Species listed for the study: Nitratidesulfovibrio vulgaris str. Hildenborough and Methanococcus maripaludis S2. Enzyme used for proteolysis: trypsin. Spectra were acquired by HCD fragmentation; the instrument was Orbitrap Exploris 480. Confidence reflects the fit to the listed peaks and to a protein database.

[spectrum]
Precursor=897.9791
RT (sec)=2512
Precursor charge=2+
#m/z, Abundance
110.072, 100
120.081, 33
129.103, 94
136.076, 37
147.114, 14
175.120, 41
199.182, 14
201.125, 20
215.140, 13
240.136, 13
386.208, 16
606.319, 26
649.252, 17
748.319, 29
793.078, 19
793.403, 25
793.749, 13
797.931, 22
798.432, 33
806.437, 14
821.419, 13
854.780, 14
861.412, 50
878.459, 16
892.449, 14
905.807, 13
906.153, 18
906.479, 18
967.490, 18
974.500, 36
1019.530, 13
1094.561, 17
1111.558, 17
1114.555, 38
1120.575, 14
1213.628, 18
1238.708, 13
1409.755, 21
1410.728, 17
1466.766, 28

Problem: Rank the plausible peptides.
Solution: AEKGPVVFFVDHFFR (confident)

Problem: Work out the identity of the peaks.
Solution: 175.120: y1+, 606.319: y4+, 967.490: y7+, 1114.555: y8+, 1213.628: y9+, 1409.755: y11+, 1466.766: y12+, 797.931: y13++, 386.208: b4+, 110.072: H immonium, 120.081: F immonium, 798.432: y13++ iso1

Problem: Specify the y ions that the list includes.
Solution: y1, y4, y7, y8, y9, y11, y12 and y13.

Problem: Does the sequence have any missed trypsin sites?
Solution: 1, located after K3.

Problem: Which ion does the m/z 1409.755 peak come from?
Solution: Assignment for m/z 1409.755: y11+, i.e. the last 11 residues (PVVFFVDHFFR), charge 1+.